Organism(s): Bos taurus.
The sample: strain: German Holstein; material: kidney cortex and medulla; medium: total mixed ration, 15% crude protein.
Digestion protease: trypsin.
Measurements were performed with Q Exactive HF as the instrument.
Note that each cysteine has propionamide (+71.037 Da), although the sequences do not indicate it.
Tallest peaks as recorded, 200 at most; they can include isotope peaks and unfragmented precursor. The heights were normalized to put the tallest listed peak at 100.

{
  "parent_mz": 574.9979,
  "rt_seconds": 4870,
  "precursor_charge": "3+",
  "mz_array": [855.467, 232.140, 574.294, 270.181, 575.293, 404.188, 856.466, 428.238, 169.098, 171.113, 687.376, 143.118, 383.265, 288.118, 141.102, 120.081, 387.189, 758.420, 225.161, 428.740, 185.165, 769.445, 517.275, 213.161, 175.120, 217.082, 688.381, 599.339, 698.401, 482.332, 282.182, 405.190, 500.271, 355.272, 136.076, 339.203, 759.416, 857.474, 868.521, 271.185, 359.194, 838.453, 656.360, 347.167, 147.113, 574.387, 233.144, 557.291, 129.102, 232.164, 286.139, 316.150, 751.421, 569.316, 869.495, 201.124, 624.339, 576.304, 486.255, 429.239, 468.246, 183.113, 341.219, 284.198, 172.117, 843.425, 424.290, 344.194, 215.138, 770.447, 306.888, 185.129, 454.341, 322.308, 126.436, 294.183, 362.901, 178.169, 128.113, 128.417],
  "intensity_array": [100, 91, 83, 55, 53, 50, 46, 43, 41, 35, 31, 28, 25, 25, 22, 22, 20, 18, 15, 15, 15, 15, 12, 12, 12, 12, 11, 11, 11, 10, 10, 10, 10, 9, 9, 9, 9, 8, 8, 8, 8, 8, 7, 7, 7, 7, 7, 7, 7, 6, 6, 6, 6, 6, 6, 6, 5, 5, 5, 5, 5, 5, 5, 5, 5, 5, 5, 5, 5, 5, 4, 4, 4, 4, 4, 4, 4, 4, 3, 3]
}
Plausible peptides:
1) GLVLVTDAVPALGLGN(+0.98)GR (secure)
Modified residues: deamidation on N16
Calculated monoisotopic mass: 1721.9676 Da
Backbone bonds with an ion: 14 of 17
Protein: N-acetylglucosamine-6-phosphate deacetylase (AMDHD2, A7MBC0)
Residues: 288-305
Organism: Bos taurus
Marked peaks:
mz,ion
141.102,internal PA-CO
143.118,a2
169.098,internal PA
171.113,b2
172.117,b2 isotope
175.120,y1
183.113,internal VT-H2O
185.129,internal AL
185.165,internal LV-CO
201.124,internal VT
213.161,internal LV
217.082,internal TD
232.140,y2
233.144,y2 isotope
270.181,b3
271.185,b3 isotope
282.182,internal PAL
284.198,internal LGL
286.139,internal DAV
288.118,internal TDA
316.150,internal VTD
339.203,internal AVPA
341.219,internal LGLG
344.194,y7 2+
347.167,y3
355.272,a4
383.265,b4
387.189,internal VTDA
404.188,y4
405.190,y4 isotope
428.238,y9 2+
428.740,y9 2+ isotope
429.239,y9 2+ 2nd isotope
454.341,a5
482.332,b5
517.275,y5
569.316,precursor-NH3 3+
687.376,y7
688.381,y7 isotope
698.401,b7
758.420,y8
769.445,b8
770.447,b8 isotope
855.467,y9
856.466,y9 isotope
857.474,y9 2nd isotope
868.521,b9